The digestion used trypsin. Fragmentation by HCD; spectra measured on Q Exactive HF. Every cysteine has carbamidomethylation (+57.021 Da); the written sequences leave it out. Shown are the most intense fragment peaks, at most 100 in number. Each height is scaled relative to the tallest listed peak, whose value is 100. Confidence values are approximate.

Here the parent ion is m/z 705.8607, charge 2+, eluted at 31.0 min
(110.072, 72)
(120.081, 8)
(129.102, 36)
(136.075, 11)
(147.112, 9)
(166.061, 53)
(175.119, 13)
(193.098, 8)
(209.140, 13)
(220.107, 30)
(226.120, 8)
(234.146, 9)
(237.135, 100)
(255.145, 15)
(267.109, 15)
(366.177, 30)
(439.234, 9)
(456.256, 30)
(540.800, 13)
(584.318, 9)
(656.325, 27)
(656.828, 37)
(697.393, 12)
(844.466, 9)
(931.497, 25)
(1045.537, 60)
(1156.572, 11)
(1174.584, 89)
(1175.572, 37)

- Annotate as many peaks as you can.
  175.119: y(1) | 456.256: y(4) | 584.318: y(5) | 697.393: y(6) | 844.466: y(7) | 931.497: y(8) | 1045.537: y(9) | 1174.584: y(10) | 656.325: y(11)^2 | 237.135: b(2) | 366.177: b(3) | 255.145: y(2)-NH3 | 439.234: y(4)-NH3 | 1156.572: y(10)-H2O | 209.140: a(2) | 226.120: int QP | 267.109: int HE | 110.072: immonium H | 120.081: immonium F | 656.828: y(11)^2 iso1

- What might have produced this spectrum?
  VHENSFLQPSPR
How sure: firm, 99%
Alternative assignments: n/a

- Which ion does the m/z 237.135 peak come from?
  Ion: b(2). m/z: 237.135. Corresponds to the first 2 residues (VH), charge 1+.

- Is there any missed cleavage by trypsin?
  Missed cleavages: none.

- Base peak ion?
  Ion b(2) is the peak at m/z 237.135: the first 2 residues (VH), charge 1+.